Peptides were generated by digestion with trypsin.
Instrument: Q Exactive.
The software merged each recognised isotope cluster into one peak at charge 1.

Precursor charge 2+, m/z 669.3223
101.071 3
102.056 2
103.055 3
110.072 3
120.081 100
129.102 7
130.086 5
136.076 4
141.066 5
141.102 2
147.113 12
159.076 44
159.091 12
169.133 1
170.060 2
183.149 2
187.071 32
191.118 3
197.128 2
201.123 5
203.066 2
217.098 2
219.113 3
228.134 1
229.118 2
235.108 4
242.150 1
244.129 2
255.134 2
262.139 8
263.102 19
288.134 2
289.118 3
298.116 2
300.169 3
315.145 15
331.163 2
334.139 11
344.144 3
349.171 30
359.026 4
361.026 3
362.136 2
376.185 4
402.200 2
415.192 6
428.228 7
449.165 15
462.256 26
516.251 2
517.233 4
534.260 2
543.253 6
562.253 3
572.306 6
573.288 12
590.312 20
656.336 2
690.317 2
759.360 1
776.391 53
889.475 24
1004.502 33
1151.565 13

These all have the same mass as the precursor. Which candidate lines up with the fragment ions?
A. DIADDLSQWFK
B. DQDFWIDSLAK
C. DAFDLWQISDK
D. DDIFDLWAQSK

C fits best.

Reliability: 99%
Peak identities: {"101.071": "immonium Q", "120.081": "immonium F", "129.102": "y1-H2O", "130.086": "y1-NH3", "147.113": "y1", "159.076": "a2", "159.091": "immonium W", "187.071": "b2", "191.118": "internal AF-CO", "201.123": "internal IS", "203.066": "internal SD", "219.113": "internal AF", "229.118": "internal DL", "235.108": "internal FD-CO", "242.150": "internal QI", "244.129": "y2-H2O", "262.139": "y2", "263.102": "internal FD", "300.169": "internal LW", "315.145": "internal WQ", "331.163": "y3-H2O", "334.139": "b3", "349.171": "y3", "376.185": "internal FDL", "428.228": "internal LWQ", "449.165": "b4", "462.256": "y4", "543.253": "internal DLWQ", "562.253": "b5", "572.306": "y5-H2O", "573.288": "y5-NH3", "590.312": "y5", "759.360": "y6-NH3", "776.391": "y6", "889.475": "y7", "1004.502": "y8", "1151.565": "y9"}